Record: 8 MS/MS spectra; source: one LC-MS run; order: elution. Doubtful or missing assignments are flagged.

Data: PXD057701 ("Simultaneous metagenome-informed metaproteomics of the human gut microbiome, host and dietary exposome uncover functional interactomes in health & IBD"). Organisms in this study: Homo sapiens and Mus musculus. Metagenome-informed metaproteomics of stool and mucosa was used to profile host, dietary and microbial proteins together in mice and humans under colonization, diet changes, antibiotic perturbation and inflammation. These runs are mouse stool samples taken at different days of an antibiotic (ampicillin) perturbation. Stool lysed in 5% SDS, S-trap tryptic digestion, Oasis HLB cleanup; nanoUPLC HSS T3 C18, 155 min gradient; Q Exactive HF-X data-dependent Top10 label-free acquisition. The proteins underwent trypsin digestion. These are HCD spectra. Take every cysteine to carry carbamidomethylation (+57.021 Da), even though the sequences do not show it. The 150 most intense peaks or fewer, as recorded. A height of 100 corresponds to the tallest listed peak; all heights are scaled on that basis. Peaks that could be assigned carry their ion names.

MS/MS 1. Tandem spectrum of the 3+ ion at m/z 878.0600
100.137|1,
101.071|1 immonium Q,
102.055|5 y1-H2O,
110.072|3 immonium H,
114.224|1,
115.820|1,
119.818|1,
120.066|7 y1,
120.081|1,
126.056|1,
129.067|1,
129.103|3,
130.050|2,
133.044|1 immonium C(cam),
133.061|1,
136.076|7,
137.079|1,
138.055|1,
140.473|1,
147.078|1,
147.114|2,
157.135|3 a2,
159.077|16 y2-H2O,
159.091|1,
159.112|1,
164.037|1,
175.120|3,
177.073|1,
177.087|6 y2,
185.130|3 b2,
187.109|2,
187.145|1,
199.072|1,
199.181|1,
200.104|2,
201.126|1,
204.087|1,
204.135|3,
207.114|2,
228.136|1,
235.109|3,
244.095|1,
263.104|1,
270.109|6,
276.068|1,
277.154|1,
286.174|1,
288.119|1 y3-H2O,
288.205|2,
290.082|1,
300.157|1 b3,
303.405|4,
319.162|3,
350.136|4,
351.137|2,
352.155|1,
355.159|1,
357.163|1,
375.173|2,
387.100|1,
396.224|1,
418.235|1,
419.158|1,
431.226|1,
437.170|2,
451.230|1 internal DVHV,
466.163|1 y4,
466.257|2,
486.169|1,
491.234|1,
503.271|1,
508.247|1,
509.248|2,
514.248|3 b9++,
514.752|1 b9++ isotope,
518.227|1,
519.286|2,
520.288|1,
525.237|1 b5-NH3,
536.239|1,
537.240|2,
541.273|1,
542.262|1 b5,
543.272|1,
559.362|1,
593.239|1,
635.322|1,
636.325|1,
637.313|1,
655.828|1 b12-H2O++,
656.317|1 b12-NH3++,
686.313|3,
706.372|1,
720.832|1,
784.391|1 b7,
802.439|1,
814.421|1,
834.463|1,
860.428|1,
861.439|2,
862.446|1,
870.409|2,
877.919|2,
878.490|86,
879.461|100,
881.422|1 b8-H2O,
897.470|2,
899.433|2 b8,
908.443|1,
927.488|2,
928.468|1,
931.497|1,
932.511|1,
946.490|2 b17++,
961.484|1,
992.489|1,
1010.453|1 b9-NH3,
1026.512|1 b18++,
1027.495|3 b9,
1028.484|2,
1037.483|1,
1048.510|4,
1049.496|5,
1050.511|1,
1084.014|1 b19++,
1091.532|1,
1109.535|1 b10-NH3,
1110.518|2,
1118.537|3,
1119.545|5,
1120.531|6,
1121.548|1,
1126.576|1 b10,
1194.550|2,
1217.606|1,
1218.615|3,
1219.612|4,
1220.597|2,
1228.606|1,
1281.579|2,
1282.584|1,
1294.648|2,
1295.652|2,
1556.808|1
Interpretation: LADNQNKDQVTTLDVHVCDCEGT [99%]
Monoisotopic mass: 2631.1541 Da; Explained intensity: 16%

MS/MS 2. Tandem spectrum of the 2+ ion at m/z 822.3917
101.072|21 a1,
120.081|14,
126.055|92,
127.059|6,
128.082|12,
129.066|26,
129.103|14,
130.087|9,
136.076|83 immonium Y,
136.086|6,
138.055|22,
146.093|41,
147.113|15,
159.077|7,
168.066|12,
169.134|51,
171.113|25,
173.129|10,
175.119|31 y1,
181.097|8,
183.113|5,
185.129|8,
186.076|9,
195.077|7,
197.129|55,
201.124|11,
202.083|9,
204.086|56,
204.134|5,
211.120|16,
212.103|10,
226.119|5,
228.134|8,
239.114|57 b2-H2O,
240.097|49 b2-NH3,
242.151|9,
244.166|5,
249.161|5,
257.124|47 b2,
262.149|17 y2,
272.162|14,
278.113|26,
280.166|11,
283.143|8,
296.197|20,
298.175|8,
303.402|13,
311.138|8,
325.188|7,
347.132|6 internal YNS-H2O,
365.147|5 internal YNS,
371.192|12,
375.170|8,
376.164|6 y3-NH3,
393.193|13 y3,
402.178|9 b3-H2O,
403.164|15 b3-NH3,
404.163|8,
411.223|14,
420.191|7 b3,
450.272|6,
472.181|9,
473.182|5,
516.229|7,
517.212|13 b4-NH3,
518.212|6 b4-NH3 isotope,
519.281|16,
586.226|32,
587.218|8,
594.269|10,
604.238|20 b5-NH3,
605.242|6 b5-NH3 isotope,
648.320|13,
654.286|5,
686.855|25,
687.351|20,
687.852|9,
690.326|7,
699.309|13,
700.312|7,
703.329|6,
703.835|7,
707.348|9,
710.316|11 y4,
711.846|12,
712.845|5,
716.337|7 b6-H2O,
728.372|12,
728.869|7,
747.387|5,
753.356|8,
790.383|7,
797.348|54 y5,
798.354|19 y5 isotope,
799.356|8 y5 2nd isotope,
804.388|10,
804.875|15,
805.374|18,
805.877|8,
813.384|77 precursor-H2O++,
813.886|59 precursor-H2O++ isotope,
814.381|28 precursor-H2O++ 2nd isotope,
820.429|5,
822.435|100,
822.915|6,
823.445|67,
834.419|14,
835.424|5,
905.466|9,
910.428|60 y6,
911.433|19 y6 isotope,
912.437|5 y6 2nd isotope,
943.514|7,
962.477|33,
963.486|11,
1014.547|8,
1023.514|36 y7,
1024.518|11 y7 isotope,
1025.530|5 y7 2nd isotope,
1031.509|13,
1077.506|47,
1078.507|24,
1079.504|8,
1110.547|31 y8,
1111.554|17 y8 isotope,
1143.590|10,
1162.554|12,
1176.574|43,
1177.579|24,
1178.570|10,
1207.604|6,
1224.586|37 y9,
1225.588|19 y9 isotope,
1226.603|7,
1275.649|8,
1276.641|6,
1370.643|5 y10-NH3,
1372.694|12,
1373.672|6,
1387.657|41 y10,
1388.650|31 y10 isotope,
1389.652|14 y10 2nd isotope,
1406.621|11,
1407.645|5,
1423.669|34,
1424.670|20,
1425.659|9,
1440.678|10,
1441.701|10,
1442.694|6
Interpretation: QQYNSLLSN[HexNAc]MSR [90%]
Monoisotopic mass: 1642.7621 Da; Explained intensity: 37%

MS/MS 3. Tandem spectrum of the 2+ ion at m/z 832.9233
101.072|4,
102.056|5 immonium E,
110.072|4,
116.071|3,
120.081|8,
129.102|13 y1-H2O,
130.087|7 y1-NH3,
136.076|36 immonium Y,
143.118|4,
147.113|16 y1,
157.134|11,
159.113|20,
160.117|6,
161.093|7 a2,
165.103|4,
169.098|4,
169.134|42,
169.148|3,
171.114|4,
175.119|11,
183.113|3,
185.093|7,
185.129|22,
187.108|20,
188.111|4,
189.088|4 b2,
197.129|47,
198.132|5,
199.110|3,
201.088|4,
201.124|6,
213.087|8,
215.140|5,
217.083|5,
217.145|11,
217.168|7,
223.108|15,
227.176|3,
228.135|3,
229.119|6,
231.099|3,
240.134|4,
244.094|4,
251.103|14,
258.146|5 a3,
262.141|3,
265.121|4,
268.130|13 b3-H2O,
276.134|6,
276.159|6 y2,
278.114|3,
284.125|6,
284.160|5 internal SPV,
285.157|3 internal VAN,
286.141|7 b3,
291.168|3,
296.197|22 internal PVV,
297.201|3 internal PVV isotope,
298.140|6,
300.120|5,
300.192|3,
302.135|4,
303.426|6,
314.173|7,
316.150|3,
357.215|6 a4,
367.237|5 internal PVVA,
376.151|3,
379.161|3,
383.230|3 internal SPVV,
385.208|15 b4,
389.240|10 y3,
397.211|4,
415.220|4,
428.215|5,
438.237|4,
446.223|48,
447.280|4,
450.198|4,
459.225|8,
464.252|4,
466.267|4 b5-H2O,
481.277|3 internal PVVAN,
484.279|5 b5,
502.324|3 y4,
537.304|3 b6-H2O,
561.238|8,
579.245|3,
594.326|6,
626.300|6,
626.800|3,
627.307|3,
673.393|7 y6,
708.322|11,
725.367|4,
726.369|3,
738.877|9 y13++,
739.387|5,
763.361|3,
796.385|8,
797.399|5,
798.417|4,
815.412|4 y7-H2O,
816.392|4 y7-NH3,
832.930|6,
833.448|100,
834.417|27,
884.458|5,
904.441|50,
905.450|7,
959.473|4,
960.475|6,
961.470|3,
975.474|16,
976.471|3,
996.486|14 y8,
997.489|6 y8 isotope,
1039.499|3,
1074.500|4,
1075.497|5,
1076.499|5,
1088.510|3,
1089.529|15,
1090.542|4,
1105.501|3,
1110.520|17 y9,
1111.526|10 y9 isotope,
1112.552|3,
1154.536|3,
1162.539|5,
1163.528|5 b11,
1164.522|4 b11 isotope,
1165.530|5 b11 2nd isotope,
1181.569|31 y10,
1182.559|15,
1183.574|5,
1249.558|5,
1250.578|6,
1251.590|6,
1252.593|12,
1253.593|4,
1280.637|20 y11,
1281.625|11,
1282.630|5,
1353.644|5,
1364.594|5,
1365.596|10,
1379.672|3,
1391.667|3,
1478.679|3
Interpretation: TSPVVANYCGNILEK [99%]
Monoisotopic mass: 1663.8240 Da; Explained intensity: 27%

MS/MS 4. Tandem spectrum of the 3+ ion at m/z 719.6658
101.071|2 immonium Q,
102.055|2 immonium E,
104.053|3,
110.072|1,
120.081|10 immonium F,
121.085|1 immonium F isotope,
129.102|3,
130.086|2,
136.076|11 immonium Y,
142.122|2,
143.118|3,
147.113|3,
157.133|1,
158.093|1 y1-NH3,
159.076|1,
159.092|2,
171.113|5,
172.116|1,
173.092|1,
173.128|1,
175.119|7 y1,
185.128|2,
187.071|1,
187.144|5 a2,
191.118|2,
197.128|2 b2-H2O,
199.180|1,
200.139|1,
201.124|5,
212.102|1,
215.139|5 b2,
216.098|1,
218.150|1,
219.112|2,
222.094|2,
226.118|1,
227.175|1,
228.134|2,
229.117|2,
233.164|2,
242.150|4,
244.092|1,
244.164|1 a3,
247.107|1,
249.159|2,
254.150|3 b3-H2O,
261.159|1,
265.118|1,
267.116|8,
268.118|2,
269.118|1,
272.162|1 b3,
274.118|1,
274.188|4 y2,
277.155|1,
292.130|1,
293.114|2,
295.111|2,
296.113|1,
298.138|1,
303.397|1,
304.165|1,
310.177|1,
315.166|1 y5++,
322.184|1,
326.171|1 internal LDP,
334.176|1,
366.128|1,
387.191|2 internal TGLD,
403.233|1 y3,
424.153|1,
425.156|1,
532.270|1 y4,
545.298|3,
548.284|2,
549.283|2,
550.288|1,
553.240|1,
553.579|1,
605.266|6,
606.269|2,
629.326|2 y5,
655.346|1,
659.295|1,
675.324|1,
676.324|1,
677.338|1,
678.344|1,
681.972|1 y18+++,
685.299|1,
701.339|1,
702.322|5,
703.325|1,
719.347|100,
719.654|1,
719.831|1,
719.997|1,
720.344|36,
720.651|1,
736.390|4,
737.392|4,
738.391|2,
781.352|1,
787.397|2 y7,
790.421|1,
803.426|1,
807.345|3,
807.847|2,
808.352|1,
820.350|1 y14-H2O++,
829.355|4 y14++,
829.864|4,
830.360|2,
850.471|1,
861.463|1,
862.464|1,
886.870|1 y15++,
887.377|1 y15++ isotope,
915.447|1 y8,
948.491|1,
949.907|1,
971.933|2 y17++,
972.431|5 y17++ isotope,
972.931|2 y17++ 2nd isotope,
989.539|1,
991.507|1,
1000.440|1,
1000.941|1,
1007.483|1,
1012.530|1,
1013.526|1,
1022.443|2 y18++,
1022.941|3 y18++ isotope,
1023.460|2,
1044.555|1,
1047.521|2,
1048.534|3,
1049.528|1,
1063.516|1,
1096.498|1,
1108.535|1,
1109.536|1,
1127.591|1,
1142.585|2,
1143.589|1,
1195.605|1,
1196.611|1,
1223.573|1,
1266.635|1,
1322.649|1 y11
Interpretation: ITGLDPAEPYFQGTPEEVR + a calcium ion in place of two protons (+37.947 Da) (site open) [90%]

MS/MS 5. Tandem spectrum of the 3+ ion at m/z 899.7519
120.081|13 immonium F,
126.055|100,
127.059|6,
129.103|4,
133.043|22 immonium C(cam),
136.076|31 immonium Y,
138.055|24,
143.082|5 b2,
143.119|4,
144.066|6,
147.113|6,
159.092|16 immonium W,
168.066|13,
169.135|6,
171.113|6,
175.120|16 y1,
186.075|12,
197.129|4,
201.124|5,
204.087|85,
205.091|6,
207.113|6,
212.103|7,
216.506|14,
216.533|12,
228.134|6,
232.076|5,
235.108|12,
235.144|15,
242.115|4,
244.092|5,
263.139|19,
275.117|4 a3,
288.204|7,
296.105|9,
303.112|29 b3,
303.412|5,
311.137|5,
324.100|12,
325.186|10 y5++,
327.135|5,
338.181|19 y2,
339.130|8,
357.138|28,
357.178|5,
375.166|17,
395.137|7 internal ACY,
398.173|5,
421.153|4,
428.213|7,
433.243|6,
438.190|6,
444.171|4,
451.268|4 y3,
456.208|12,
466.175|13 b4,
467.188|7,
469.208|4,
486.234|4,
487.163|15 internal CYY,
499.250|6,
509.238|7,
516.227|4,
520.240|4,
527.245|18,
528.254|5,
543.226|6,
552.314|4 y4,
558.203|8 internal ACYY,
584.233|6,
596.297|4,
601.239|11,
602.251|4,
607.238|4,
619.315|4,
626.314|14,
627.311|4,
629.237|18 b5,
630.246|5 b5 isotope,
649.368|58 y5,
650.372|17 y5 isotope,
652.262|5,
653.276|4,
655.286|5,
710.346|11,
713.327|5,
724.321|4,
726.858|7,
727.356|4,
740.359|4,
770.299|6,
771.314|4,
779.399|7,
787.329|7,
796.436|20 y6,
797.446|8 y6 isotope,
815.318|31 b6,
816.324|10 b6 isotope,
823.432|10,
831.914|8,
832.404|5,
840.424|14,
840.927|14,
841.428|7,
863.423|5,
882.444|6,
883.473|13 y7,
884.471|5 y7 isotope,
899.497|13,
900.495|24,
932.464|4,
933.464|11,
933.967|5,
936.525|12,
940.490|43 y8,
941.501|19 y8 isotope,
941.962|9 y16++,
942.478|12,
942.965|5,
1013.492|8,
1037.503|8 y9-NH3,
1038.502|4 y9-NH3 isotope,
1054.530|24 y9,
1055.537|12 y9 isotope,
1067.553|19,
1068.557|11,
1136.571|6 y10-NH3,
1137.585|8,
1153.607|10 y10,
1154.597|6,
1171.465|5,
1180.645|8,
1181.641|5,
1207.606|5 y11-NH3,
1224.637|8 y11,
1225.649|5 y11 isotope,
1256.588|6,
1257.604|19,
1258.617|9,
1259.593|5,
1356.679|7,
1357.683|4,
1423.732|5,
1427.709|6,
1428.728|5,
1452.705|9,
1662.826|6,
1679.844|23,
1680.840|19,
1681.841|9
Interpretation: AACYYWPGS[HexNAc]DVAVNGSFPTIYR [55%]

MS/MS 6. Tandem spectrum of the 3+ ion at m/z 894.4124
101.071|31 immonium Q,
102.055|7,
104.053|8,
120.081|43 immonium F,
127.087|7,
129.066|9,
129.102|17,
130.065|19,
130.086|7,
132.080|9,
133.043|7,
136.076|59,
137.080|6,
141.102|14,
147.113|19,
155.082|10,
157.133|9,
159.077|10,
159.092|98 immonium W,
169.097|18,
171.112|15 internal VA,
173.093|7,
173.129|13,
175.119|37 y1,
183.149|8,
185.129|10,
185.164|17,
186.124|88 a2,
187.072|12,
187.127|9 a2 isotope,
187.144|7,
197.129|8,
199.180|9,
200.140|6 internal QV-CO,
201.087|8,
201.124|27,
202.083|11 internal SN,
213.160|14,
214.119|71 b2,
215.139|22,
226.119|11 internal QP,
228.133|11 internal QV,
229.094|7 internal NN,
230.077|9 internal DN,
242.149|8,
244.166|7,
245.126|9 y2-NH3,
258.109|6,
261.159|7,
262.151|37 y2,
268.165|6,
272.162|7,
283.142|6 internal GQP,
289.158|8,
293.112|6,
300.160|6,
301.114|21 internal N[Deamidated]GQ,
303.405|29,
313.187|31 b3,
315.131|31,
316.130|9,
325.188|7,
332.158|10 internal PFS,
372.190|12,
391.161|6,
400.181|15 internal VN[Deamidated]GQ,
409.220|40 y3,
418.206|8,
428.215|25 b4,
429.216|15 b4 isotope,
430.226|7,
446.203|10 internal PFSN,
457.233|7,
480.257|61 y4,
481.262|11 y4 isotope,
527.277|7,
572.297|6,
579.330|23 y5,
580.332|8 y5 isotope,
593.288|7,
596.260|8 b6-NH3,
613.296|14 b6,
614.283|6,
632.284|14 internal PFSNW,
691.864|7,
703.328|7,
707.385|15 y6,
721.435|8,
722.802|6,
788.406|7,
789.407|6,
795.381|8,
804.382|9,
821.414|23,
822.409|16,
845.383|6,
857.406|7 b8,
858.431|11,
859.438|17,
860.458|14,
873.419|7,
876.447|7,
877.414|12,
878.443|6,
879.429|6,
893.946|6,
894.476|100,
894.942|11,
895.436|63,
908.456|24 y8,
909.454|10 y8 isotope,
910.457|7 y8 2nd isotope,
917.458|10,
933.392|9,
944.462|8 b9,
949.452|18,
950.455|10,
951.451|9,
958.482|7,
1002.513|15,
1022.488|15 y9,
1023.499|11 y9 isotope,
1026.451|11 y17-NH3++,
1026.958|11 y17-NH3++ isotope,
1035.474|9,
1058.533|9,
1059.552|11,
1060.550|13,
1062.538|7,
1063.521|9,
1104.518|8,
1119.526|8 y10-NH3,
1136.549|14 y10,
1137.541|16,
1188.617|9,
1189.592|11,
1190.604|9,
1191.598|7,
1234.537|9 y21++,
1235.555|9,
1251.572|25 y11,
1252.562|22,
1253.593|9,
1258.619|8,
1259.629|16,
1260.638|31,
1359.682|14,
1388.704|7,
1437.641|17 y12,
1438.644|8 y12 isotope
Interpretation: NVVN[Deamidated]GQPFSNWWDNNSNQVAFSR [99%]
Monoisotopic mass: 2680.2055 Da; Explained intensity: 44%

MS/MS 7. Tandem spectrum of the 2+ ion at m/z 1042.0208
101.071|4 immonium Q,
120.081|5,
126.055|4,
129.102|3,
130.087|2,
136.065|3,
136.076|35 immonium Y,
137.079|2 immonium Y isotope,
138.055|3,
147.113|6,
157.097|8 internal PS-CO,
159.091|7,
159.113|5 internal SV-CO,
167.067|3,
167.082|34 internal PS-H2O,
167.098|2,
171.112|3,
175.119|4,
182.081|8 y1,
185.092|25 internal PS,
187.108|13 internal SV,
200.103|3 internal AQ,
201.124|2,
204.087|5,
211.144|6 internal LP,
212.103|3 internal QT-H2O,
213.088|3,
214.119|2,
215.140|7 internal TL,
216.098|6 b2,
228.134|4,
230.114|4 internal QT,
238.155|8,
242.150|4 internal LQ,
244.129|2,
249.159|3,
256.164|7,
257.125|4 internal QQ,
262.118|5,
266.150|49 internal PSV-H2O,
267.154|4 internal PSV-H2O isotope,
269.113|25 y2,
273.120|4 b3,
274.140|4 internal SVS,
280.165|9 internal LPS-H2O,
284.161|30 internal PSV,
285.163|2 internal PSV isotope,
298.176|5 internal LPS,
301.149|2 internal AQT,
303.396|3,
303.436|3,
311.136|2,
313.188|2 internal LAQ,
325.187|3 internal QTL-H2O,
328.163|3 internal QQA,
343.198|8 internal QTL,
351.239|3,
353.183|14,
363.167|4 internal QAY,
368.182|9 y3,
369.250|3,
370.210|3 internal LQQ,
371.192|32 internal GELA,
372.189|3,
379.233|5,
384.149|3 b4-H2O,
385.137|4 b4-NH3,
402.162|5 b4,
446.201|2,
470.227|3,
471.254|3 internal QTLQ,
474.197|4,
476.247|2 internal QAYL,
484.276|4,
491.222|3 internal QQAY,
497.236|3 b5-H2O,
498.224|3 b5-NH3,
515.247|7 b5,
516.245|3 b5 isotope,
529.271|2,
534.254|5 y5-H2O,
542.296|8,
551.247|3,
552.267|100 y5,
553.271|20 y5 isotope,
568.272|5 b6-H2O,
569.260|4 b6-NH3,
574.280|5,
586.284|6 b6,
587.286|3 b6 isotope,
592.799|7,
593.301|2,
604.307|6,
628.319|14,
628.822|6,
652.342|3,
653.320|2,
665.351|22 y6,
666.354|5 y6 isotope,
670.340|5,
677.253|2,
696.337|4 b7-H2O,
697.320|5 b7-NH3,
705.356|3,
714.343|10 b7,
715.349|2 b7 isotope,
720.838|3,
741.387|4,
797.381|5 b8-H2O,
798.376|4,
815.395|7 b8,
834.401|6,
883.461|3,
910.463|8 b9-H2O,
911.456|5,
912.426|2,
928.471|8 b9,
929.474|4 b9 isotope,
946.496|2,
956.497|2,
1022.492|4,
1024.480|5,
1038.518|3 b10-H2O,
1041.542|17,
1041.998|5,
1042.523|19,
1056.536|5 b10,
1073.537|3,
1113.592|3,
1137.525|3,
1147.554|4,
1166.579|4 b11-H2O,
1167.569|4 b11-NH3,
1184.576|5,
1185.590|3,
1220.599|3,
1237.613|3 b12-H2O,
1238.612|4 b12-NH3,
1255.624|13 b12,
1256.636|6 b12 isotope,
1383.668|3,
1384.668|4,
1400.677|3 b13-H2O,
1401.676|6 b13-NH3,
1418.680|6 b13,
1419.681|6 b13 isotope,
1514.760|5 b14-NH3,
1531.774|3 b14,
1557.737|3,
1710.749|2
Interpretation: TNGELAQTLQQAYLPSVSY [99%]
Monoisotopic mass: 2082.0269 Da; Explained intensity: 69%

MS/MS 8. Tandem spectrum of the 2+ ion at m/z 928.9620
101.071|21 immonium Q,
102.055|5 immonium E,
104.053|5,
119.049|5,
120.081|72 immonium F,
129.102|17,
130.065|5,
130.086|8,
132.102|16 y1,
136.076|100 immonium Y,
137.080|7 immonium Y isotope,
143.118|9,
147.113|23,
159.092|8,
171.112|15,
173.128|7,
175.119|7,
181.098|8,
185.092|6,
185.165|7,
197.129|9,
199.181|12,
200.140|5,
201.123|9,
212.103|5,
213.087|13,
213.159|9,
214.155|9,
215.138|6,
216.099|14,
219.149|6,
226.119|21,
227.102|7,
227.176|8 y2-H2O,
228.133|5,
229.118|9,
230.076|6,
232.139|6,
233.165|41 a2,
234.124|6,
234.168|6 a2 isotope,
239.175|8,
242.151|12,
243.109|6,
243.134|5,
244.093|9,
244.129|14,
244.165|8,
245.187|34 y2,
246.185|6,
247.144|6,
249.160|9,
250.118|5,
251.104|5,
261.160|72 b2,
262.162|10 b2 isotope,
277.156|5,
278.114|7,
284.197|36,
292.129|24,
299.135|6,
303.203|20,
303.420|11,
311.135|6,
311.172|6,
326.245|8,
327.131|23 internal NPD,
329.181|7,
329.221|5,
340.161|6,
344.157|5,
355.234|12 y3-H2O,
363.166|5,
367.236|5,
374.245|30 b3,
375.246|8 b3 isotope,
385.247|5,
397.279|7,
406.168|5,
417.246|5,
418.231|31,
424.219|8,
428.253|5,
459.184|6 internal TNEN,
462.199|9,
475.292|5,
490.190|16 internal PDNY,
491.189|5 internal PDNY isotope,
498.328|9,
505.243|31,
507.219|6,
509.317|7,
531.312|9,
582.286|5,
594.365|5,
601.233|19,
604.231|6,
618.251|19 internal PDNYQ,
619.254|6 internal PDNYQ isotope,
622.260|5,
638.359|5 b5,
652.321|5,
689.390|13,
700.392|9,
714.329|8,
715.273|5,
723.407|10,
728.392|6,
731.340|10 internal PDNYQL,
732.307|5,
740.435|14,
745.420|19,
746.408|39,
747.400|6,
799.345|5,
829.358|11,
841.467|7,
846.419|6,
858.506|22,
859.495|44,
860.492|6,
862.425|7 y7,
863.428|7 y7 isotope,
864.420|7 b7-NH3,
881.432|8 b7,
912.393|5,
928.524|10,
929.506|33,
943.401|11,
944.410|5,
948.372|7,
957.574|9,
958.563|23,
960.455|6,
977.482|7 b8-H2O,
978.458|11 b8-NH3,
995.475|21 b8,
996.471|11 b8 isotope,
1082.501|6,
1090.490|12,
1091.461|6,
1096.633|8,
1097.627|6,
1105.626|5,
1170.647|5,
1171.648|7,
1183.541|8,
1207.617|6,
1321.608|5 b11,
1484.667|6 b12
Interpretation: FLLYTNENPDNYQLI [99%]
Monoisotopic mass: 1855.8992 Da; Explained intensity: 35%